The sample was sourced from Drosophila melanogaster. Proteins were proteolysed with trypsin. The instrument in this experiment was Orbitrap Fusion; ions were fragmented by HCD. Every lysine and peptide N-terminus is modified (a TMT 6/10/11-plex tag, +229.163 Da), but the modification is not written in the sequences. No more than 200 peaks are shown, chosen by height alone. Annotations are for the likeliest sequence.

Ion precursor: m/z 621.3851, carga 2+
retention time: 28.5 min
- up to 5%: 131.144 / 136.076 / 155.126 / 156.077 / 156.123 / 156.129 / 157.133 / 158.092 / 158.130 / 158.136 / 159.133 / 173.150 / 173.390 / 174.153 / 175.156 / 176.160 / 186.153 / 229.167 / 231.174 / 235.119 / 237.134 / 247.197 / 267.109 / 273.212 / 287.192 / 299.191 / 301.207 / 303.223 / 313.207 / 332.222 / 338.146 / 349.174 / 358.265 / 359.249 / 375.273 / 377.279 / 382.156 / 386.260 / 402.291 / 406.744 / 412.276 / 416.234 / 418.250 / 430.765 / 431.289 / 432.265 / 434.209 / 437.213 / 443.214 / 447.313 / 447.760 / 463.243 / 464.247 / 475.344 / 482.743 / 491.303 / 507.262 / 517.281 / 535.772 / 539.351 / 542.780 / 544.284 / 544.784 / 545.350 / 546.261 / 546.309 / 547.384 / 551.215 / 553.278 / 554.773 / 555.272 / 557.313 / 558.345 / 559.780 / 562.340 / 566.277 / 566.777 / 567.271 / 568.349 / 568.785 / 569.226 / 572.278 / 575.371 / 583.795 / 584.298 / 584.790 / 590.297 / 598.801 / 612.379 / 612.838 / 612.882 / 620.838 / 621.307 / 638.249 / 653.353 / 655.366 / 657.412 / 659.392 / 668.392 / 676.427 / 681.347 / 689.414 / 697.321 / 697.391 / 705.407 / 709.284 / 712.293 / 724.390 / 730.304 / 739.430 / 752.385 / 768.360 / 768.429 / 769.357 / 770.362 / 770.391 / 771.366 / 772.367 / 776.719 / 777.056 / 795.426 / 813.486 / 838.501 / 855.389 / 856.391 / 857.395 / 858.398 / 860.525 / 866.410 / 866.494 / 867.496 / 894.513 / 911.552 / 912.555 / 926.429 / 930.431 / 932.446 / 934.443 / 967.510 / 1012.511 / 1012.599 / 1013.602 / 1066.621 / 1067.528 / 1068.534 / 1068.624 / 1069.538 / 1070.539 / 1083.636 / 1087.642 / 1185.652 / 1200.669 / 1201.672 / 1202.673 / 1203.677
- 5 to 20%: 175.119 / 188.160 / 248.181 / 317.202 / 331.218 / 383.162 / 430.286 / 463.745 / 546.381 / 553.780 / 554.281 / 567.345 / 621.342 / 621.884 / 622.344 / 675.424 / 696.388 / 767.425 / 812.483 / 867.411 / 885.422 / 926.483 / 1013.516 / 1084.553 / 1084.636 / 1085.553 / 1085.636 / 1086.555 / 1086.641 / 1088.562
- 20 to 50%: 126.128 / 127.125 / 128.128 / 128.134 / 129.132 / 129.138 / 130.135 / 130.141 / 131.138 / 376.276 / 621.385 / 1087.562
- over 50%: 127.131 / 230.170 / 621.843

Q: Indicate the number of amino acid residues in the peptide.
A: Residues: 7.

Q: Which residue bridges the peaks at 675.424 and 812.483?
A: Between the peaks lies a gap of 137.059, matching histidine (H), for which the residue mass is 137.059.

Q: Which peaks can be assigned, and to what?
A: reporter at 126.128, reporter at 127.125, reporter at 127.131, reporter at 128.128, reporter at 128.134, reporter at 129.132, reporter at 129.138, reporter at 130.135, reporter at 130.141, reporter at 131.138, reporter at 131.144, cleaved tag at 230.170, cleaved tag iso1 at 231.174, a1 at 303.223, b1 at 331.218, b1 iso1 at 332.222, internal-HEA at 338.146, y1-H2O at 358.265, y1-NH3 at 359.249, y1 at 376.276, y1 iso1 at 377.279, a2 at 402.291, y5 2+ at 406.744, b2-H2O at 412.276, b2 at 430.286, b2 iso1 at 431.289, internal-VHEA at 437.213, y2 at 475.344, a3 at 539.351, y3 at 546.381, y3 iso1 at 547.384, b3 at 567.345, b3 iso1 at 568.349, precursor-H2O 2+ at 612.379, precursor-H2O 2+ iso1 at 612.882, precursor 2+ at 621.385, precursor 2+ iso1 at 621.884, y4-H2O at 657.412, a4 at 668.392, y4 at 675.424, y4 iso1 at 676.427, b4 at 696.388, b4 iso1 at 697.391, a5 at 739.430, b5 at 767.425, b5 iso1 at 768.429, y5 at 812.483, y5 iso1 at 813.486, a6 at 838.501, b6 at 866.494, b6 iso1 at 867.496, y6 at 911.552, y6 iso1 at 912.555

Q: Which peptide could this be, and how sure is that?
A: TVHEAVK (very high)

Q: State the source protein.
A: IP11040p (Dmel\CG18547, Q9VGF3), residues 58 to 64.